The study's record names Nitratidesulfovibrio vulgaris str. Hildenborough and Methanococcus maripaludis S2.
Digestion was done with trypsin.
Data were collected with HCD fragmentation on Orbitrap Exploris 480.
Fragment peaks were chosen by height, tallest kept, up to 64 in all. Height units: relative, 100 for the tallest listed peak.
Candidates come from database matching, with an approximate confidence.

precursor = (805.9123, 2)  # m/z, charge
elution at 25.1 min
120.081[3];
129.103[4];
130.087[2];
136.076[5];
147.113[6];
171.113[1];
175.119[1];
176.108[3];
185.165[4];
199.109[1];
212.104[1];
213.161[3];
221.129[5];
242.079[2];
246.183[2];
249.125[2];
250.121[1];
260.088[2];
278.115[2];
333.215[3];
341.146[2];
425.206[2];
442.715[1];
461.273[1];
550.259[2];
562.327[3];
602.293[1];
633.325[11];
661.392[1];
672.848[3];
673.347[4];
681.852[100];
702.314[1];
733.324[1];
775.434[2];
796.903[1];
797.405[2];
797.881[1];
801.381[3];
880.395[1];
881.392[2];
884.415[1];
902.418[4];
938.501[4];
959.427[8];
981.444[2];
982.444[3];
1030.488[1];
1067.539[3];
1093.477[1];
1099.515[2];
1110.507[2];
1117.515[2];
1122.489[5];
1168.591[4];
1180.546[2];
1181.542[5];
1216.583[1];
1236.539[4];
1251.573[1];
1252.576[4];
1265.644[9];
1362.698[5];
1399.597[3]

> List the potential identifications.
1) FTPPTEYNVTQSVK [confident, 99%]

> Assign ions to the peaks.
- 681.852: y12^2
- 633.325: y11^2
- 1265.644: y11
- 147.113: y1
- 1362.698: y12
- 221.129: a2
- 136.076: imm. Y
- 129.103: y1-H2O
- 673.347: y12-H2O^2 isotope
- 1168.591: y10
- 938.501: y8
- 672.848: y12-H2O^2
- 562.327: y5
- 1067.539: y9
- 120.081: imm. F
- 333.215: y3
- 775.434: y7
- 249.125: b2
- 278.115: internal-YN
- 797.405: precursor-NH3^2
- 425.206: internal-PPTE
- 130.087: y1-NH3
- 246.183: y2
- 171.113: internal-TP-CO
- 796.903: precursor-H2O^2
- 702.314: internal-PPTEYN
- 250.121: internal-YN-CO
- 199.109: internal-TP
- 461.273: y4
- 661.392: y6